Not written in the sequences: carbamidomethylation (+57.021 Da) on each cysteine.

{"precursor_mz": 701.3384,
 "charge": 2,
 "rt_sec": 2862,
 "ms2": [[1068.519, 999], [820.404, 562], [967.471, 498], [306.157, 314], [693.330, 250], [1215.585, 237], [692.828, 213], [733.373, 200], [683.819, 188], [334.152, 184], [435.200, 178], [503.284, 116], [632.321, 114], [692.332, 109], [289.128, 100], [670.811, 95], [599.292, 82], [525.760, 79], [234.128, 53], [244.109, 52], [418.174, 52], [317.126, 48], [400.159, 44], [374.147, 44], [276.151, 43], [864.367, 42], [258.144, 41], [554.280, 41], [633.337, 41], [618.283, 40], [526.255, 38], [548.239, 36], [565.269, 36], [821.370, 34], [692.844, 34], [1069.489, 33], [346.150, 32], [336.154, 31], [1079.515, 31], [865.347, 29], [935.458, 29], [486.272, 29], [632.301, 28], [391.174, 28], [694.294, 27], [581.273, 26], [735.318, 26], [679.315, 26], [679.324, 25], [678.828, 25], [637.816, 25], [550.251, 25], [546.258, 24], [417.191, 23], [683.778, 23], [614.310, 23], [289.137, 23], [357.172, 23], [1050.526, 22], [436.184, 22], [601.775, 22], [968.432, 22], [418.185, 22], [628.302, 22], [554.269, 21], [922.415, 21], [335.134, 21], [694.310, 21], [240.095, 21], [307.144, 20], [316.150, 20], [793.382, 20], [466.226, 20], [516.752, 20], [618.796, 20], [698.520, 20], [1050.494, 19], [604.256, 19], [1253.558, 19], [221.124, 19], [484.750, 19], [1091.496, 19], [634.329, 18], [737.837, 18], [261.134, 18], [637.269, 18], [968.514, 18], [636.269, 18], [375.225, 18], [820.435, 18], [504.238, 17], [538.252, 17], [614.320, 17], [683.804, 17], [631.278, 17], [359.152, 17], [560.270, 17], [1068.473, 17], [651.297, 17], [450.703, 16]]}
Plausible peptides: {"WFTFSTEQVEK": "99%"}
Theoretical neutral mass: 1400.6612 Da
Cleavages seen: 9 of 10
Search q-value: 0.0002
Source protein: Potassium-transporting ATPase ATP-binding subunit (NEF87_001576, A0ABY6HPD0)
Measured neutral mass: 1400.662 Da
Fragment assignments: {"258.14": "y2-H2O", "276.15": "y2", "306.16": "a2", "316.15": "b2-H2O", "334.15": "b2", "336.15": "internal TFS", "375.23": "y3", "417.19": "b3-H2O", "435.20": "b3", "503.28": "y4", "525.76": "y9-H2O²⁺", "526.26": "y9-NH3²⁺", "599.29": "y10-H2O²⁺", "614.31": "y5-H2O", "632.32": "y5", "651.30": "b5-H2O", "692.33": "p-H2O²⁺", "692.83": "p-NH3²⁺", "693.33": "p-NH3²⁺ isotope", "733.37": "y6", "820.40": "y7", "967.47": "y8", "1050.49": "y9-H2O", "1068.52": "y9", "1215.59": "y10"}

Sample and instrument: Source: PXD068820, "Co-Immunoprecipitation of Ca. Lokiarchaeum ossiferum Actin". The biological material was derived from Candidatus Lokiarchaeum ossiferum. Recorded for this sample: material: formaldehyde-crosslinked cell lysate; treatment: IgG beads (control); extract: immunoprecipitation, on-bead digest. Protein cleavage by trypsin. Mass spectrometer used: timsTOF HT.